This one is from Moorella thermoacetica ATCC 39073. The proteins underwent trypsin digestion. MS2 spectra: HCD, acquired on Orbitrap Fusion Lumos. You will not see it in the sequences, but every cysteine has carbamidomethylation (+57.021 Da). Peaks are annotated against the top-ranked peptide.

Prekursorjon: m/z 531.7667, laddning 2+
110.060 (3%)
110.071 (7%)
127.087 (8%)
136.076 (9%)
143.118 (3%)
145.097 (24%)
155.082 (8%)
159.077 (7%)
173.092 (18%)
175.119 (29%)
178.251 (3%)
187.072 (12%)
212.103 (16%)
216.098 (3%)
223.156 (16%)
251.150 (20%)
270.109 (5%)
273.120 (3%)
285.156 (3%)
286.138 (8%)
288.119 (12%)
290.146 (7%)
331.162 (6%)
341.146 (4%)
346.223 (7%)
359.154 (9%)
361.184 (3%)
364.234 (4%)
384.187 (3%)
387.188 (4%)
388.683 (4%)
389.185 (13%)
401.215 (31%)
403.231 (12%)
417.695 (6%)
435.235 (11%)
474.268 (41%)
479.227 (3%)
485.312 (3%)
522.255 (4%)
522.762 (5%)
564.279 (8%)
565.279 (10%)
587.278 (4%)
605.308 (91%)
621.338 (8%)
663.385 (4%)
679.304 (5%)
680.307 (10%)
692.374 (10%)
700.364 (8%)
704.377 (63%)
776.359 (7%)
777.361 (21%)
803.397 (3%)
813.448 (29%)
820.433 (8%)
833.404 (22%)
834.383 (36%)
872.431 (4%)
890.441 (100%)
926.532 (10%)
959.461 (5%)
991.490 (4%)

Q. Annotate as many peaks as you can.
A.
| m/z | ion |
|---|---|
| 175.12 | y1 |
| 290.15 | y2 |
| 403.23 | y3 |
| 474.27 | y4 |
| 605.31 | y5 |
| 704.38 | y6 |
| 890.44 | y8 |
| 991.49 | y9 |
| 173.09 | b2 |
| 359.15 | b4 |
| 273.12 | y2-NH3 |
| 872.43 | y8-H2O |
| 155.08 | b2-H2O |
| 212.10 | b3-H2O |
| 341.15 | b4-H2O |
| 145.10 | a2 |
| 331.16 | a4 |
| 522.76 | p-H2O 2+ |
| 159.08 | internal TG |
| 187.07 | internal GE |
| 270.11 | internal TGE-H2O |
| 286.14 | internal GEV |
| 288.12 | internal TGE |
| 387.19 | internal TGEV |

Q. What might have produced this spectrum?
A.
- ATGEVMAIDR | 99%
Likely interfering peptide: HLLLADPER/2 at m/z 532.30, with b2 251.15, b3 364.23, y3 401.22, y5 587.28, b6 663.39, y6 700.36, y7 813.45, y8 926.53